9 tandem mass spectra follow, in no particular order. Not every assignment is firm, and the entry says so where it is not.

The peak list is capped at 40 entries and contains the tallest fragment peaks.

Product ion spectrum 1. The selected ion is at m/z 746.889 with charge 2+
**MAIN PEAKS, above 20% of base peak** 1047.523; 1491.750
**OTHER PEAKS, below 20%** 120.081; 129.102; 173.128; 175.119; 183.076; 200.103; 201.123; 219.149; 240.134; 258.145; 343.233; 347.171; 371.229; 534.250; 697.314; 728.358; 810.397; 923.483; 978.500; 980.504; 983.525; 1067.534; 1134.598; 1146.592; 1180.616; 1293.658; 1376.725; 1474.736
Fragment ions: F immonium at 120.081; y(1) at 175.119; b(2)-NH3 at 183.076; b(2) at 200.103; b(3) at 347.171; y(9)-CH4SO at 983.525; y(9) at 1047.523; y(10) at 1146.592; y(11) at 1293.658
Proposed peptide: AQFVPQM[+15.9949]VNSLSR
Confidence: possible, 55%
Next best: none of these (possible, 45%)

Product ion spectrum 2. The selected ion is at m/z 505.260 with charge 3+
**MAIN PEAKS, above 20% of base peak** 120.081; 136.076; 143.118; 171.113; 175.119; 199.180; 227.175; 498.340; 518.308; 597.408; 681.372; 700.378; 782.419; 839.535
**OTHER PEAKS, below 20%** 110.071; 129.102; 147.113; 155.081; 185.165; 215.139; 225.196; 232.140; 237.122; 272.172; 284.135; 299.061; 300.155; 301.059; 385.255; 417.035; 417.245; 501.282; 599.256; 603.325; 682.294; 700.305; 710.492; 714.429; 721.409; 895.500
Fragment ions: H immonium at 110.071; F immonium at 120.081; y(1) at 175.119; y(3) at 417.245; b(5) at 599.256; y(4) at 603.325; b(6)-H2O at 682.294; b(6) at 700.305; y(5) at 700.378
Proposed peptide: HFQADTLPWIER picked at isotope +1
Confidence: confident, 99%
Modifications: none; Molecular formula: C70H101N19O19

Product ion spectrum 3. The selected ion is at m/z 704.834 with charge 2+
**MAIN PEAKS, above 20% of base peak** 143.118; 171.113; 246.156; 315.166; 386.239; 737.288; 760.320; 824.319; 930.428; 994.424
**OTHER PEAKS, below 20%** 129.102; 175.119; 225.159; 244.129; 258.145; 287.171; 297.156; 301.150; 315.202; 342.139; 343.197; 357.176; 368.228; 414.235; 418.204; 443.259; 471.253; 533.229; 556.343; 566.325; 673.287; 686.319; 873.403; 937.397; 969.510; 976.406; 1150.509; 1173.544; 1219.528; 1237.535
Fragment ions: a(2) at 143.118; b(2) at 171.113; y(1) at 175.119; internal SGV at 244.129; y(2) at 246.156; b(3) at 258.145; a(4) at 287.171; b(4)-H2O at 297.156; internal SGVG at 301.150; b(4) at 315.166; a(5) at 386.239; b(5) at 414.235; y(4) at 418.204; a(6) at 443.259; b(6) at 471.253; y(5) at 533.229; b(7)-H2O at 566.325; y(7)-CH4SO at 673.287; y(7) at 737.288; y(8)-CH4SO at 760.320; y(8) at 824.319; y(9)-CH4SO at 873.403; y(10)-CH4SO at 930.428; y(9) at 937.397; y(10)-H2O at 976.406; y(10) at 994.424; y(12) at 1150.509; y(13)-CH4SO at 1173.544; y(13)-H2O at 1219.528; y(13) at 1237.535
Proposed peptide: VASGVGISGM[+15.9949]N[+0.9840]GDAR picked at isotope +1
Confidence: probable, 90%
Modifications: oxidation on M10 and deamidation on N11; Molecular formula: C55H94N18O23S

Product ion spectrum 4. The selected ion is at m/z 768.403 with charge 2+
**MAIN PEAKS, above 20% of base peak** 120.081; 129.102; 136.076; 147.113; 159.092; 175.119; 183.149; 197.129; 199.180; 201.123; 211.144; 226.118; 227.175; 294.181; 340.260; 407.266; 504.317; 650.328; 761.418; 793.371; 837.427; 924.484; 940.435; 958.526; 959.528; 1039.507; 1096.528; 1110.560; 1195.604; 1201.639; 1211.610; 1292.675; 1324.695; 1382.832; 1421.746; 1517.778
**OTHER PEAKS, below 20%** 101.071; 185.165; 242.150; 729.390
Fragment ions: F immonium at 120.081; y(1)-H2O at 129.102; y(1) at 147.113; W immonium at 159.092; b(2)-H2O at 226.118; y(2) at 294.181; y(3) at 407.266; y(4) at 504.317; y(8) at 958.526; y(8)+i at 959.528
Proposed peptide: KN[+0.9840]WFPDIEPLFK picked at isotope +1
Confidence: likely, 75%
Next best: none of these (unlikely, 25%)

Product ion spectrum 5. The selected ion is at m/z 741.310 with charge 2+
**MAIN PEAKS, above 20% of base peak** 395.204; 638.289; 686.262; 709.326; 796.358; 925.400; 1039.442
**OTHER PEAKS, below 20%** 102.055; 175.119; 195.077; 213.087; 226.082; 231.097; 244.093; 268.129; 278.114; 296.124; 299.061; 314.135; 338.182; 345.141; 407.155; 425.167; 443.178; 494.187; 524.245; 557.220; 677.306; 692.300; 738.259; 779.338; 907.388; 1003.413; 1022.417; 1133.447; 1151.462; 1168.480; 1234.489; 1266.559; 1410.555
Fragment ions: a(1) at 102.055; y(1) at 175.119; b(2)-H2O at 213.087; internal EN-H2O at 226.082; b(2) at 231.097; internal EN at 244.093; b(3)-H2O at 296.124; b(3) at 314.135; y(2) at 338.182; y(3) at 395.204; b(4)-H2O at 425.167; b(4) at 443.178; y(4) at 524.245; b(5) at 557.220; y(5) at 638.289; b(6) at 686.262; y(6)-NH3 at 692.300; y(6) at 709.326; y(7)-NH3 at 779.338; y(7) at 796.358; y(8)-H2O at 907.388; y(8) at 925.400; y(9)-NH3 at 1022.417; y(9) at 1039.442; y(10)-NH3 at 1151.462; y(10) at 1168.480; y(11)-NH3 at 1234.489
Proposed peptide: ETT[-18.0106]ENESANEGYR
Confidence: likely, 70%
Next best: ET[-18.0106]TENESANEGYR (unlikely, 15%); none of these (unlikely, 15%)
The peaks do not settle the modification site.

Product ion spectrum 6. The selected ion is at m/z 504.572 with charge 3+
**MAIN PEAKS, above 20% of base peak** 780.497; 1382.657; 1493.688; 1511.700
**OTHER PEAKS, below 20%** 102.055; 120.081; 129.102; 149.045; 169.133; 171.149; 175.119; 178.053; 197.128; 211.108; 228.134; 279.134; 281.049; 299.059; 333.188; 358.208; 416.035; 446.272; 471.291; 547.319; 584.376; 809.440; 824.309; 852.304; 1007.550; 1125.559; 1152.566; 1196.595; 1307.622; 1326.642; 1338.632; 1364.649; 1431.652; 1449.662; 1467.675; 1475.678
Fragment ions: none made
Proposed peptide: unidentified

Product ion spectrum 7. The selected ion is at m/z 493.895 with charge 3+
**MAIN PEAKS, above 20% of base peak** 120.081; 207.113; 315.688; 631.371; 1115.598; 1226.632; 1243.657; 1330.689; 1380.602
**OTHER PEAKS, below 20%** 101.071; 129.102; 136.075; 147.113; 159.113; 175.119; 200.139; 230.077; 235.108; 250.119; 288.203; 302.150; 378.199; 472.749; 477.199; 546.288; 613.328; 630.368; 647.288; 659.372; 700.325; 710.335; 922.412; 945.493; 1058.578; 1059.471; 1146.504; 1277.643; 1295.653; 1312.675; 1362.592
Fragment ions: F immonium at 120.081; y(1)-H2O at 129.102; y(1) at 147.113; a(2) at 159.113; y(4) at 378.199; y(12)(2+) at 647.288; y(9) at 922.412; y(10) at 1059.471; y(11) at 1146.504; y(13)-H2O at 1362.592; y(13) at 1380.602
Proposed peptide: VSFSHN[+0.9840]NDSLGSSK
Confidence: possible, 60%
Next best: VSFSHNN[+0.9840]DSLGSSK (unlikely, 35%)
The peaks do not settle the modification site.

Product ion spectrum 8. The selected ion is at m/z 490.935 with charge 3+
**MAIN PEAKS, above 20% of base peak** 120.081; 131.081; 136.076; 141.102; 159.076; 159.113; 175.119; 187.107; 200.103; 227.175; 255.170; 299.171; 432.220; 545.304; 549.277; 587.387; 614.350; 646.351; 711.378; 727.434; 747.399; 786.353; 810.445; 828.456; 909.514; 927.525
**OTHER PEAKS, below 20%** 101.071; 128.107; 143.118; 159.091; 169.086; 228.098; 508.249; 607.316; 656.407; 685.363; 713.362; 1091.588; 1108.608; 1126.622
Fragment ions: none made
Proposed peptide: no peptide assigned

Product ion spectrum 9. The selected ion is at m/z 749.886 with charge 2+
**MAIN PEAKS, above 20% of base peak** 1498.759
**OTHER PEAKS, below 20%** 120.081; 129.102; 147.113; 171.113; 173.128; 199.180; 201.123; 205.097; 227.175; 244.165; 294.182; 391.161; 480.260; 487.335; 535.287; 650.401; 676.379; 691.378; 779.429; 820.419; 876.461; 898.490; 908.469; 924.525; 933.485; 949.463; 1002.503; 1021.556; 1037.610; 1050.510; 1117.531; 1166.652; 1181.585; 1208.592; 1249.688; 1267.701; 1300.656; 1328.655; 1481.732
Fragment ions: F immonium at 120.081; y(1)-H2O at 129.102; y(1) at 147.113; b(1) at 171.113; y(7) at 779.429; y(8) at 908.469; y(9) at 1021.556; y(10) at 1181.585; y(11) at 1328.655; precursor at 1498.759
Proposed peptide: [+42.0106]-KFC[+57.0215]LEPTSFTVK
Confidence: likely, 80%
Next best: K[+42.0106]FC[+57.0215]LEPTSFTVK (unlikely, 5%)
The peaks do not settle the modification site.

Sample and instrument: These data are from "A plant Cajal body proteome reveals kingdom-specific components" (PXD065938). Derived from Nicotiana benthamiana. The sample was digested using trypsin. Peaks come from MaxQuant's processed lists, in which most multiply charged fragments are given as 1+.